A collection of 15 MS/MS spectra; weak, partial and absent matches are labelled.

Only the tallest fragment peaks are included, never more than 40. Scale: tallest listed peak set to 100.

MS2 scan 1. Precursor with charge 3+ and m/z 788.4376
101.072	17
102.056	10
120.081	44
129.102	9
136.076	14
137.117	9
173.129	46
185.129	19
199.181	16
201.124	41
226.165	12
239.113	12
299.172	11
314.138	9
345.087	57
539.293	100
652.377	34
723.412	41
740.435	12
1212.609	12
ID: TVLGQQILGQLDSSSLALPSEAK[+8.0142] 90%
Chemical formula: C96[13C]6H175N25[15N]2O36 | Intensity explained: 71% | Cleavages seen: 7 of 22
Peak annotations:
101.072	17	imm(Q)
102.056	10	imm(E)
120.081	44	none
129.102	9	none
136.076	14	none
137.117	9	y_1-H2O
173.129	46	a_2
185.129	19	int LA
199.181	16	none
201.124	41	b_2
226.165	12	y_2
239.113	12	none
299.172	11	int LGQ
314.138	9	int PSE
345.087	57	none
539.293	100	y_5
652.377	34	y_6
723.412	41	y_7
740.435	12	b_7
1212.609	12	y_12

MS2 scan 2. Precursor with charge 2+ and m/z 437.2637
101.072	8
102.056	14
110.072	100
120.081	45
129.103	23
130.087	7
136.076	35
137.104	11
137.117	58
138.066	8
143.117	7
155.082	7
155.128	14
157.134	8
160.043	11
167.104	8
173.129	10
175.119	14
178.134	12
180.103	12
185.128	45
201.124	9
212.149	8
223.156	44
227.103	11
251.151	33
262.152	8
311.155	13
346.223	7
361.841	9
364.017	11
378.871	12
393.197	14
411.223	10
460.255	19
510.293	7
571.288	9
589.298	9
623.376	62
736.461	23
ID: HLLVPER[+10.0083] 99%
Chemical formula: C33[13C]6H66N8[15N]4O10 | Intensity explained: 46% | Cleavages seen: 5 of 6
Peak annotations:
101.072	8	none
102.056	14	imm(E)
110.072	100	imm(H)
120.081	45	none
129.103	23	none
130.087	7	none
136.076	35	none
137.104	11	none
137.117	58	none
138.066	8	none
143.117	7	none
155.082	7	none
155.128	14	none
157.134	8	none
160.043	11	none
167.104	8	none
173.129	10	none
175.119	14	none
178.134	12	none
180.103	12	none
185.128	45	y_1
201.124	9	none
212.149	8	none
223.156	44	a_2
227.103	11	int PE
251.151	33	b_2
262.152	8	none
311.155	13	none
346.223	7	b_3-H2O
361.841	9	none
364.017	11	none
378.871	12	none
393.197	14	none
411.223	10	y_3
460.255	19	none
510.293	7	y_4
571.288	9	none
589.298	9	none
623.376	62	y_5
736.461	23	y_6

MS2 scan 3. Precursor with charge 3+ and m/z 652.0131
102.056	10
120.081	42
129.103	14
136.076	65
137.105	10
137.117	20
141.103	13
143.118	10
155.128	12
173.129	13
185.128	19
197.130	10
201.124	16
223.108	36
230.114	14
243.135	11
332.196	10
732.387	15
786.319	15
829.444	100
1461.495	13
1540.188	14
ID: TQDASGPELILPASIEFR[+10.0083] 90%
Chemical formula: C80[13C]6H138N18[15N]4O29 | Intensity explained: 55% | Cleavages seen: 6 of 17
Peak annotations:
102.056	10	imm(E)
120.081	42	imm(F)
129.103	14	none
136.076	65	none
137.105	10	none
137.117	20	none
141.103	13	none
143.118	10	none
155.128	12	none
173.129	13	int SI-CO
185.128	19	y_1
197.130	10	none
201.124	16	int SI
223.108	36	none
230.114	14	b_2
243.135	11	int EL
332.196	10	y_2
732.387	15	y_6
786.319	15	b_8
829.444	100	y_7
1461.495	13	none
1540.188	14	none

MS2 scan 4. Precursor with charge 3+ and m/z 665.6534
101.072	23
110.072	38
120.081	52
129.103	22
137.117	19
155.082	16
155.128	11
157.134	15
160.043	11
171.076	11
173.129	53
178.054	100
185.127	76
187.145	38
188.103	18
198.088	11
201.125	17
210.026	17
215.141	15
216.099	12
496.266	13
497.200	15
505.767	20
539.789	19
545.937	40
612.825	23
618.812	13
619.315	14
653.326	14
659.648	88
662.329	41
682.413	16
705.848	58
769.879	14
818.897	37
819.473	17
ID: QSSGPGASSGTSGDHGELVVR[+10.0083] 99%
Chemical formula: C73[13C]6H129N23[15N]4O33 | Intensity explained: 49% | Cleavages seen: 9 of 20
Peak annotations:
101.072	23	a_1
110.072	38	imm(H)
120.081	52	none
129.103	22	none
137.117	19	none
155.082	16	int GP
155.128	11	none
157.134	15	none
160.043	11	none
171.076	11	none
173.129	53	none
178.054	100	none
185.127	76	y_1
187.145	38	none
188.103	18	a_2
198.088	11	b_2-H2O
201.125	17	none
210.026	17	none
215.141	15	none
216.099	12	b_2
496.266	13	y_9++
497.200	15	b_6-NH3
505.767	20	none
539.789	19	none
545.937	40	none
612.825	23	none
618.812	13	y_12++
619.315	14	y_12++ isotope
653.326	14	y_13-H2O++
659.648	88	precursor-H2O+++
662.329	41	y_13++
682.413	16	y_6
705.848	58	y_14++
769.879	14	y_16++
818.897	37	none
819.473	17	y_7

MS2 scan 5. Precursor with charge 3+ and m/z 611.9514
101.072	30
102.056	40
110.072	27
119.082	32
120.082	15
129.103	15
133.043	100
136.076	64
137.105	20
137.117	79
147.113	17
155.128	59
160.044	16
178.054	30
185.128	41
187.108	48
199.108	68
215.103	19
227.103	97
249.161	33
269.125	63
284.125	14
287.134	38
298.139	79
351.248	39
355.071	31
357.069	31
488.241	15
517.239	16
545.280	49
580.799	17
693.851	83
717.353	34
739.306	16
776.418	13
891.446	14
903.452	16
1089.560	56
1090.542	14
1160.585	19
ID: EGTC[+57.0215]PEAPTDEC[+57.0215]K[+8.0142]PVK[+8.0142] 90%
Chemical formula: C62[13C]12H120N16[15N]4O29S2 | Intensity explained: 44% | Cleavages seen: 7 of 15
Peak annotations:
101.072	30	none
102.056	40	a_1
110.072	27	none
119.082	32	none
120.082	15	none
129.103	15	none
133.043	100	imm(C(cam))
136.076	64	none
137.105	20	none
137.117	79	y_1-H2O
147.113	17	none
155.128	59	y_1
160.044	16	none
178.054	30	none
185.128	41	none
187.108	48	none
199.108	68	none
215.103	19	none
227.103	97	none
249.161	33	none
269.125	63	none
284.125	14	none
287.134	38	none
298.139	79	int PEA
351.248	39	y_3
355.071	31	none
357.069	31	none
488.241	15	y_8-NH3++
517.239	16	none
545.280	49	y_9++
580.799	17	y_10++
693.851	83	y_12++
717.353	34	none
739.306	16	none
776.418	13	y_6
891.446	14	y_7
903.452	16	none
1089.560	56	y_9
1090.542	14	none
1160.585	19	y_10

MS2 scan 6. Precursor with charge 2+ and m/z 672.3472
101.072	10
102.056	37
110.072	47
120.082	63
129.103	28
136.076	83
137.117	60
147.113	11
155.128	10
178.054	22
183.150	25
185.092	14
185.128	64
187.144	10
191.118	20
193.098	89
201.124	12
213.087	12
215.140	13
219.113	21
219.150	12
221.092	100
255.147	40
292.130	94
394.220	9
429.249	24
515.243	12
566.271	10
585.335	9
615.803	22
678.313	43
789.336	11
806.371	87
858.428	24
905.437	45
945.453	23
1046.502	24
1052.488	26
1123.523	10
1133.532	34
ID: LPSTSGSEGVPFR[+10.0083] 99%
Chemical formula: C52[13C]6H92N12[15N]4O20 | Intensity explained: 28% | Cleavages seen: 8 of 12
Peak annotations:
101.072	10	none
102.056	37	imm(E)
110.072	47	none
120.082	63	imm(F)
129.103	28	none
136.076	83	none
137.117	60	none
147.113	11	none
155.128	10	none
178.054	22	none
183.150	25	a_2
185.092	14	none
185.128	64	y_1
187.144	10	none
191.118	20	none
193.098	89	none
201.124	12	none
213.087	12	none
215.140	13	none
219.113	21	none
219.150	12	none
221.092	100	none
255.147	40	none
292.130	94	none
394.220	9	none
429.249	24	y_3
515.243	12	y_10-NH3++
566.271	10	none
585.335	9	y_5
615.803	22	y_12++
678.313	43	none
789.336	11	none
806.371	87	none
858.428	24	y_8
905.437	45	none
945.453	23	y_9
1046.502	24	y_10
1052.488	26	none
1123.523	10	none
1133.532	34	y_11

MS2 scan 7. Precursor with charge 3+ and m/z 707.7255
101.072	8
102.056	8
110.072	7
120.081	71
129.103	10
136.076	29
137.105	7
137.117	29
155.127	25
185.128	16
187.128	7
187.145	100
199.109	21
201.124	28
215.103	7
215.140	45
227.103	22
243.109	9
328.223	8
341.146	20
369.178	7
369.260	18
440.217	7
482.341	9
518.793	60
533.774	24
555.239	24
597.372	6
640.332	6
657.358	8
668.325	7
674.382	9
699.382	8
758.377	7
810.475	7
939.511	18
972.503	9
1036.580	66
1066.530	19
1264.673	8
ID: TILSNQTVDIPENVDITLK[+8.0142] 99%
Chemical formula: C86[13C]6H157N21[15N]2O33 | Intensity explained: 69% | Cleavages seen: 10 of 18
Peak annotations:
101.072	8	imm(Q)
102.056	8	imm(E)
110.072	7	none
120.081	71	none
129.103	10	none
136.076	29	none
137.105	7	none
137.117	29	y_1-H2O
155.127	25	y_1
185.128	16	none
187.128	7	none
187.145	100	a_2
199.109	21	int PE-CO
201.124	28	int LS
215.103	7	int VD
215.140	45	b_2
227.103	22	int PE
243.109	9	int NQ
328.223	8	b_3
341.146	20	int PEN
369.178	7	none
369.260	18	y_3
440.217	7	int PENV
482.341	9	y_4
518.793	60	y_9++
533.774	24	none
555.239	24	int PENVD
597.372	6	y_5
640.332	6	b_6-NH3
657.358	8	b_6
668.325	7	int PENVDI
674.382	9	none
699.382	8	none
758.377	7	none
810.475	7	y_7
939.511	18	none
972.503	9	b_9
1036.580	66	y_9
1066.530	19	none
1264.673	8	none

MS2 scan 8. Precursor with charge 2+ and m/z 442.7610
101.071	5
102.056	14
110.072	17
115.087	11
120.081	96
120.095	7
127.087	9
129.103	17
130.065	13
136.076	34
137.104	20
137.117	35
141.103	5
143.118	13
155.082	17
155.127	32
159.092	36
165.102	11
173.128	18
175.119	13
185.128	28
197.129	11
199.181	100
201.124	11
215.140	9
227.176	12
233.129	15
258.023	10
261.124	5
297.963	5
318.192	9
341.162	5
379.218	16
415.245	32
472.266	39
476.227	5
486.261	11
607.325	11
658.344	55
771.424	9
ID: LIWGPYK[+8.0142] 99%
Chemical formula: C39[13C]6H65N7[15N]2O9 | Intensity explained: 54% | Cleavages seen: 6 of 6
Peak annotations:
101.071	5	none
102.056	14	none
110.072	17	none
115.087	11	none
120.081	96	none
120.095	7	none
127.087	9	int GP-CO
129.103	17	none
130.065	13	none
136.076	34	imm(Y)
137.104	20	none
137.117	35	y_1-H2O
141.103	5	none
143.118	13	none
155.082	17	int GP
155.127	32	y_1
159.092	36	imm(W)
165.102	11	none
173.128	18	none
175.119	13	none
185.128	28	none
197.129	11	none
199.181	100	a_2
201.124	11	none
215.140	9	none
227.176	12	b_2
233.129	15	int PY-CO
258.023	10	none
261.124	5	int PY
297.963	5	none
318.192	9	y_2
341.162	5	int WGP
379.218	16	none
415.245	32	y_3
472.266	39	y_4
476.227	5	none
486.261	11	none
607.325	11	none
658.344	55	y_5
771.424	9	y_6

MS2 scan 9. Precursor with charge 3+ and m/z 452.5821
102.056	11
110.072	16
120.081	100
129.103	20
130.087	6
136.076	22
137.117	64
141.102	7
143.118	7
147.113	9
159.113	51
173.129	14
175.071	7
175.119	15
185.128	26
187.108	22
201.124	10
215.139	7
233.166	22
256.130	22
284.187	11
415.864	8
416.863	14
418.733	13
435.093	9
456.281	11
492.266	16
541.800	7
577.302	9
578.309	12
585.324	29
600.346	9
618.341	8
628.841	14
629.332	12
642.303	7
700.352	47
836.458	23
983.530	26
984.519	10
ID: VSSVFK[+8.0142]DEATVR[+10.0083] 99%
Chemical formula: C46[13C]12H96N10[15N]6O20 | Intensity explained: 62% | Cleavages seen: 9 of 11
Peak annotations:
102.056	11	imm(E)
110.072	16	none
120.081	100	imm(F)
129.103	20	none
130.087	6	none
136.076	22	none
137.117	64	none
141.102	7	none
143.118	7	none
147.113	9	none
159.113	51	a_2
173.129	14	int TV-CO
175.071	7	int SS
175.119	15	none
185.128	26	y_1
187.108	22	b_2
201.124	10	int TV
215.139	7	none
233.166	22	none
256.130	22	b_3-H2O
284.187	11	int FK[+8.0142]
415.864	8	none
416.863	14	none
418.733	13	y_7++
435.093	9	none
456.281	11	y_4
492.266	16	y_8++
541.800	7	y_9++
577.302	9	b_11-H2O++
578.309	12	none
585.324	29	y_5
600.346	9	none
618.341	8	none
628.841	14	y_11++
629.332	12	none
642.303	7	none
700.352	47	y_6
836.458	23	y_7
983.530	26	y_8
984.519	10	none

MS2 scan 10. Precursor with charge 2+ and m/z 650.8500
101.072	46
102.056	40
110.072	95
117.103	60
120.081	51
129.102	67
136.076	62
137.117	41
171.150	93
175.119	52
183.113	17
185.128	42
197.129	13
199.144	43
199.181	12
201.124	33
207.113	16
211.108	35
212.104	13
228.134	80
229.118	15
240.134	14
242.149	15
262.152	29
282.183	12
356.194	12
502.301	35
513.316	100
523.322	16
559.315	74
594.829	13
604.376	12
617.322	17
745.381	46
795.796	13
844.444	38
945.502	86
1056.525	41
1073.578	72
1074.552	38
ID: VQQTVQDLFGR[+10.0083] 99%
Chemical formula: C50[13C]6H91N13[15N]4O18 | Intensity explained: 38% | Cleavages seen: 8 of 10
Peak annotations:
101.072	46	imm(Q)
102.056	40	none
110.072	95	none
117.103	60	none
120.081	51	imm(F)
129.102	67	none
136.076	62	none
137.117	41	none
171.150	93	none
175.119	52	none
183.113	17	none
185.128	42	y_1
197.129	13	none
199.144	43	none
199.181	12	none
201.124	33	none
207.113	16	none
211.108	35	b_2-NH3
212.104	13	none
228.134	80	b_2
229.118	15	none
240.134	14	none
242.149	15	y_2
262.152	29	none
282.183	12	none
356.194	12	b_3
502.301	35	y_4
513.316	100	none
523.322	16	none
559.315	74	none
594.829	13	none
604.376	12	none
617.322	17	y_5
745.381	46	y_6
795.796	13	none
844.444	38	y_7
945.502	86	y_8
1056.525	41	y_9-NH3
1073.578	72	y_9
1074.552	38	none

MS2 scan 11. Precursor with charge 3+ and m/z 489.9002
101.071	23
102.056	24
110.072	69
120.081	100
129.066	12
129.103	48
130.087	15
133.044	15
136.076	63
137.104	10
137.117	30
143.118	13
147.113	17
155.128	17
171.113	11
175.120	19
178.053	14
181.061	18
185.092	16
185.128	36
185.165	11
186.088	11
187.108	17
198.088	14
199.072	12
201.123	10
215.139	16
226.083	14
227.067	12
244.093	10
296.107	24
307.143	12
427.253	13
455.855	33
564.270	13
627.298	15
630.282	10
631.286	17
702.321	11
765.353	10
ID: unidentified

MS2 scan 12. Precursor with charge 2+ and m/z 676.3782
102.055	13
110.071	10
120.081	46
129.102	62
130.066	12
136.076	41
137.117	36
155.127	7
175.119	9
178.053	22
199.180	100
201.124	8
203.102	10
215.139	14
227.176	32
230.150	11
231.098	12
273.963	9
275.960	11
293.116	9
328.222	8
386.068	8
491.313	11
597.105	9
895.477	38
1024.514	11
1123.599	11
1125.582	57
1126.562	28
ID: IITEGFEAAK[+8.0142]EK[+8.0142] 75%
Peak annotations:
102.055	13	imm(E)
110.071	10	none
120.081	46	imm(F)
129.102	62	none
130.066	12	none
136.076	41	none
137.117	36	y_1-H2O
155.127	7	y_1
175.119	9	none
178.053	22	none
199.180	100	a_2
201.124	8	none
203.102	10	int TE-CO
215.139	14	int IT
227.176	32	b_2
230.150	11	none
231.098	12	int TE
273.963	9	none
275.960	11	none
293.116	9	none
328.222	8	b_3
386.068	8	none
491.313	11	y_4
597.105	9	none
895.477	38	y_8
1024.514	11	y_9
1123.599	11	none
1125.582	57	y_10
1126.562	28	none

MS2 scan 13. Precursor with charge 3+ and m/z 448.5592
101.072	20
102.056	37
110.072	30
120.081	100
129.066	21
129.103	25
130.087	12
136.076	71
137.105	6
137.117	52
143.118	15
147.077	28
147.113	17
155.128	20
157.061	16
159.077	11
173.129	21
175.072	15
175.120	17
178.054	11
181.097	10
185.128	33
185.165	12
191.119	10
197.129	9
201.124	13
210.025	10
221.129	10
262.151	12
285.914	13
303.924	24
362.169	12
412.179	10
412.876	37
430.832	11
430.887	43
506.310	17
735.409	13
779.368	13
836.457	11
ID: SSDAFTTQHALR[+10.0083] 65%
Peak annotations:
101.072	20	imm(Q)
102.056	37	none
110.072	30	imm(H)
120.081	100	imm(F)
129.066	21	none
129.103	25	none
130.087	12	none
136.076	71	none
137.105	6	none
137.117	52	none
143.118	15	none
147.077	28	a_2
147.113	17	none
155.128	20	none
157.061	16	b_2-H2O
159.077	11	none
173.129	21	none
175.072	15	b_2
175.120	17	none
178.054	11	none
181.097	10	none
185.128	33	y_1
185.165	12	none
191.119	10	none
197.129	9	none
201.124	13	none
210.025	10	none
221.129	10	none
262.151	12	none
285.914	13	none
303.924	24	none
362.169	12	none
412.179	10	none
412.876	37	none
430.832	11	none
430.887	43	none
506.310	17	y_4
735.409	13	y_6
779.368	13	none
836.457	11	y_7

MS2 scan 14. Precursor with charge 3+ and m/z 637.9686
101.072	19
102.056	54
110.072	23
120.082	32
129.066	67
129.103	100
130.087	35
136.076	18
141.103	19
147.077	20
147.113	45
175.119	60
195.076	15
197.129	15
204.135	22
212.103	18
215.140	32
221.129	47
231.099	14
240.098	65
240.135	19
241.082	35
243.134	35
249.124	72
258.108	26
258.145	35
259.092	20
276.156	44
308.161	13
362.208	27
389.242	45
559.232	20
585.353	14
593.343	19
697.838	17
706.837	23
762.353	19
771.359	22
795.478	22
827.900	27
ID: unassigned

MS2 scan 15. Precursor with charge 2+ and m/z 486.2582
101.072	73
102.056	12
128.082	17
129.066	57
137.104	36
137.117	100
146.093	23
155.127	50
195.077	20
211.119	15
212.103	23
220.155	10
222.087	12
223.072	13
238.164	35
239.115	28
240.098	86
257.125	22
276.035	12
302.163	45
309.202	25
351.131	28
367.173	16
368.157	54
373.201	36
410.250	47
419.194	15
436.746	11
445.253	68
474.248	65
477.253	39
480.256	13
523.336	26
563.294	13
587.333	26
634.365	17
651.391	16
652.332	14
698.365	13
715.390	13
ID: QQQLTAM[+15.9949]K[+8.0142] 99%
Chemical formula: C33[13C]6H70N10[15N]2O14S | Intensity explained: 67% | Cleavages seen: 6 of 7
Peak annotations:
101.072	73	a_1
102.056	12	none
128.082	17	none
129.066	57	none
137.104	36	none
137.117	100	y_1-H2O
146.093	23	none
155.127	50	y_1
195.077	20	none
211.119	15	none
212.103	23	none
220.155	10	none
222.087	12	none
223.072	13	none
238.164	35	y_2-CH4SO
239.115	28	b_2-H2O
240.098	86	b_2-NH3
257.125	22	b_2
276.035	12	none
302.163	45	y_2
309.202	25	y_3-CH4SO
351.131	28	none
367.173	16	b_3-H2O
368.157	54	b_3-NH3
373.201	36	y_3
410.250	47	y_4-CH4SO
419.194	15	none
436.746	11	none
445.253	68	none
474.248	65	y_4
477.253	39	precursor-H2O++
480.256	13	b_4-H2O
523.336	26	y_5-CH4SO
563.294	13	none
587.333	26	y_5
634.365	17	none
651.391	16	y_6-CH4SO
652.332	14	none
698.365	13	y_6-NH3
715.390	13	y_6

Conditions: Sample conditions: organism: Homo sapiens; hepatitis C virus; strain: Huh7.5; material: cell lysate streptavidin pull-down; extract: biotinylated proteins, streptavidin enrichment, in-gel trypsin digest. The sample was digested using trypsin. Recorded with HCD fragmentation (instrument: Q Exactive).